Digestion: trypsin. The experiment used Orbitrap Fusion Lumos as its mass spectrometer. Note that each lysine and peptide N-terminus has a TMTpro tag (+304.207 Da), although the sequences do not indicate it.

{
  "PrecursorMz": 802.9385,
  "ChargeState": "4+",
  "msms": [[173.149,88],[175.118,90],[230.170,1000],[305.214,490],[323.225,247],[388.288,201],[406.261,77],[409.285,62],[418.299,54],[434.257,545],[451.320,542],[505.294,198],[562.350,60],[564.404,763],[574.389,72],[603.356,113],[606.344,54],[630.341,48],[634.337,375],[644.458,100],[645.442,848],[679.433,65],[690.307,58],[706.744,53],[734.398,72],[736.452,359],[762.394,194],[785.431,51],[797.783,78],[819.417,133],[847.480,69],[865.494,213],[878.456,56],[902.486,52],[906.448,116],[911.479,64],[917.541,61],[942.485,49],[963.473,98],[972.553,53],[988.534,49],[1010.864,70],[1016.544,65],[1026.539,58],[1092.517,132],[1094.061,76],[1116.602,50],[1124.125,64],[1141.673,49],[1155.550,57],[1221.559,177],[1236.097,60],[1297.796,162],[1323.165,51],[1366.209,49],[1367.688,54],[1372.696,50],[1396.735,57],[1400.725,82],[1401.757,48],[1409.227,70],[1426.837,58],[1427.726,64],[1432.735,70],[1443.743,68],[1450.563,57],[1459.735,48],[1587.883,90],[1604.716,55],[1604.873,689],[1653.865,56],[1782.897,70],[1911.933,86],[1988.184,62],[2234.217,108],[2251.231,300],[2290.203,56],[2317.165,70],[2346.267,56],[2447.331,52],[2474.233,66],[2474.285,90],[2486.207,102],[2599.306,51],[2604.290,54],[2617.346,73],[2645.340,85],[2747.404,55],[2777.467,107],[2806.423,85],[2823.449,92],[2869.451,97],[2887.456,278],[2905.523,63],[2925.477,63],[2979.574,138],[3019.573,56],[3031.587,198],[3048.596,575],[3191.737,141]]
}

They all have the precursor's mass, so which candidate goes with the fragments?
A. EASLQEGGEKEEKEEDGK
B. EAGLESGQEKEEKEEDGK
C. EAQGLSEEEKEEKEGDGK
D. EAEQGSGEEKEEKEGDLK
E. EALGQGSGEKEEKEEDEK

Candidate D. Matched b and y fragment ions: 4 for A, 3 for B, 3 for C, 23 for D and 3 for E.

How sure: 99%
Annotation: 564.404 -> y2+; 1604.873 -> precursor++; 434.257 -> b1+; 451.320 -> y1+; 305.214 -> whole tag; 634.337 -> b3+; 736.452 -> y4+; 865.494 -> y5+; 505.294 -> b2+; 762.394 -> b4+; 1221.559 -> b9+; 1297.796 -> y6+; 819.417 -> b5+; 1092.517 -> b8+; 906.448 -> b6+; 963.473 -> b7+; 1911.933 -> b12+; 2645.340 -> b16+; 406.261 -> a1+; 2617.346 -> a16+; 734.398 -> a4+; 1782.897 -> b11+; 847.480 -> y5-H2O+; 679.433 -> y3+; 1988.184 -> y9+; 1426.837 -> y7+; 878.456 -> a6+; 1653.865 -> b10+; 606.344 -> a3+; 2447.331 -> y14+; 1323.165 -> b16++